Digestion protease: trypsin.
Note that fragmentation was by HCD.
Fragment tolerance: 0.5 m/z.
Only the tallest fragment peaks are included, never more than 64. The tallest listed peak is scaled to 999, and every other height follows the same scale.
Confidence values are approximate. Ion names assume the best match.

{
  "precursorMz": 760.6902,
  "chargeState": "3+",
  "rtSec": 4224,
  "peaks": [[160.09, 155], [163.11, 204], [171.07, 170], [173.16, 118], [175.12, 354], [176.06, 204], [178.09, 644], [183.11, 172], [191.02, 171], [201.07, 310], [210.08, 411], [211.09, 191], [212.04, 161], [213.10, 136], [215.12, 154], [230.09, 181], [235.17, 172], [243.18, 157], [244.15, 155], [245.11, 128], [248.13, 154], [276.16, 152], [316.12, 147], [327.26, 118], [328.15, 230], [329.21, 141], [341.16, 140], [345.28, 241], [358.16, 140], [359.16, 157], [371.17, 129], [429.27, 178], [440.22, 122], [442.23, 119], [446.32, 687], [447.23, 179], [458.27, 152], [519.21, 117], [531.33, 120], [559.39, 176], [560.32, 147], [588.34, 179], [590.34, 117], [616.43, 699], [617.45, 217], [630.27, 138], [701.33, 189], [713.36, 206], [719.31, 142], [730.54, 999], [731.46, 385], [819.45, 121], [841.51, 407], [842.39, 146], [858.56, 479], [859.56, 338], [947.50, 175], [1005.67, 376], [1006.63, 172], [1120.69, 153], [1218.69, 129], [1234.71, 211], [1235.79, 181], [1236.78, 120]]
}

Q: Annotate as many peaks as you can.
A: 175.12: y1 +R, 345.28: y3 +GI, 173.16: y3(2+), 446.32: y4 +T, 559.39: y5 +I, 616.43: y6 +G, 730.54: y7 +N, 858.56: y8 +Q, 1005.67: y9 +F, 1120.69: y10 +D, 1234.71: y11 +N, 276.16: b3 +MGS, 519.21: b6 +GAD, 719.31: b8 +EA, 947.50: b10 +VE, 327.26: y3-18, 429.27: y4-17, 841.51: y8-17, 171.07: b2-18, 630.27: b7-18, 701.33: b8-18, 248.13: a3, 447.23: y4 isotope, 617.45: y6 isotope, 731.46: y7 isotope, 842.39: y8-17 isotope, 859.56: y8 isotope, 1006.63: y9 isotope, 1235.79: y11 isotope

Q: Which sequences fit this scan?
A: {"MGSGADEAVEVNDFQNGITGIR": "99%"}

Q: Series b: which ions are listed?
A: b3, b6, b8 and b10.

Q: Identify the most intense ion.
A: The peak at m/z 730.54 is assigned to y7, which represents the last 7 residues (NGITGIR), charge 1+.

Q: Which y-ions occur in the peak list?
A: y1, y3, y4, y5, y6, y7, y8, y9, y10 and y11.